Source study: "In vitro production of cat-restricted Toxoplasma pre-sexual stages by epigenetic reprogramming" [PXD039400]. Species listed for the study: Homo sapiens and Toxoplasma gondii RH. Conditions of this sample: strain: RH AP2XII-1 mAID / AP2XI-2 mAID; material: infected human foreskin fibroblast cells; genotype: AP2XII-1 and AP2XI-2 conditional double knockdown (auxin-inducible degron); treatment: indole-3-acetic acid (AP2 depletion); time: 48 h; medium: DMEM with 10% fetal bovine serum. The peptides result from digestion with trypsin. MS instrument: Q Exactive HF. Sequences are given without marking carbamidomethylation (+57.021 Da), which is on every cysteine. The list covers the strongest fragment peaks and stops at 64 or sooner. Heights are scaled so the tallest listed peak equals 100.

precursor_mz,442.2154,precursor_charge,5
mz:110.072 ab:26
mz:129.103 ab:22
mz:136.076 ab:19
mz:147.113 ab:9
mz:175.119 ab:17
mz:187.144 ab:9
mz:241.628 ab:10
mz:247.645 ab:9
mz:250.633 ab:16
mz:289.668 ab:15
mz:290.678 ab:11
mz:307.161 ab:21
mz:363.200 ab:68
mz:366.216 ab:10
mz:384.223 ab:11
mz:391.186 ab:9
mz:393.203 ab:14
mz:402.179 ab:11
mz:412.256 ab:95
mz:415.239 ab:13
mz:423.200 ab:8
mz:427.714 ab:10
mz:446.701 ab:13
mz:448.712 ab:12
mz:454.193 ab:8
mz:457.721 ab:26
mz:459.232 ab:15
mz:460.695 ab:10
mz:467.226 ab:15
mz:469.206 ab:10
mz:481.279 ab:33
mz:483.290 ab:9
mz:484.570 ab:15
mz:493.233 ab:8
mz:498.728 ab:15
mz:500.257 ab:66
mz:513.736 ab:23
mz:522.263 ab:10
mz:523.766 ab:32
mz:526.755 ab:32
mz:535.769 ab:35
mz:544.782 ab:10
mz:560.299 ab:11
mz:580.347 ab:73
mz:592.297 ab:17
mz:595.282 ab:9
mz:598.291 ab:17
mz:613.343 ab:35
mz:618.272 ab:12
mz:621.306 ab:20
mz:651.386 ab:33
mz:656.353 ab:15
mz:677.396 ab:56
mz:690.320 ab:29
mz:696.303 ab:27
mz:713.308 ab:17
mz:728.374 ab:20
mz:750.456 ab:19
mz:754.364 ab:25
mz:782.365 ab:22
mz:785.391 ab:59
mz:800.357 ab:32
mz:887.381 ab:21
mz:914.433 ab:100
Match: SQRPESDSHLGVEGDIHTSR - 0.99
Modifications: none
Monoisotopic mass: 2206.0363 Da
Backbone bonds with an ion: 12 of 19
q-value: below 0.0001
Residues the ladder does not order: S1-E5, S6-D7, G11-V12, T18-S19
Fragment annotation: imm. H (110.072) | y1 (175.119) | y4-H2O++ (241.628) | y4++ (250.633) | y3 (363.200) | y7++ (393.203) | internal GDIH (423.200) | y8-H2O++ (448.712) | y8++ (457.721) | internal DIHT (467.226) | y4 (500.257) | y10-H2O++ (526.755) | y10++ (535.769) | y11++ (592.297) | b5 (598.291) | y5 (613.343) | y6 (728.374) | y7 (785.391) | b7 (800.357) | b8 (887.381) | y8 (914.433)